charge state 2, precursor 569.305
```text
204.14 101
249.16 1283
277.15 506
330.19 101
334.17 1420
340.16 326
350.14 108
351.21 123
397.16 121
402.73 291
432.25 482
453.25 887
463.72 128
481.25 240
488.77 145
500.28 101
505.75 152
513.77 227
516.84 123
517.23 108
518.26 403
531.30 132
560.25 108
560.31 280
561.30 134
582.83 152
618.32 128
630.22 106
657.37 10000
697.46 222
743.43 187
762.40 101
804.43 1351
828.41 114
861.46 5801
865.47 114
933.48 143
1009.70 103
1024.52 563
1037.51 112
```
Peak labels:
a2: 249.16
b2: 277.15
b3: 334.17
y7++: 402.73
y4: 432.25
b4: 481.25
y5: 560.31
y6: 657.37
y7: 804.43
y8: 861.46
y9: 1024.52
Likeliest peptide: LYGFPQSGLR
Estimated confidence: firm, 99%
Modifications: none | Elemental formula: C53H80N14O14 | Calculated mass: 1136.5978 Da | Species: Caulobacter vibrioides | Stretches of unproven order: S7-R10

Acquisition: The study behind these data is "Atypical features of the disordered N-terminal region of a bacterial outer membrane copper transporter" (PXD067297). Taxon: Caulobacter vibrioides NA1000. Conditions of this sample: strain: NA1000; medium: PYE. Digestion enzyme: trypsin. Which instrument? timsTOF Pro.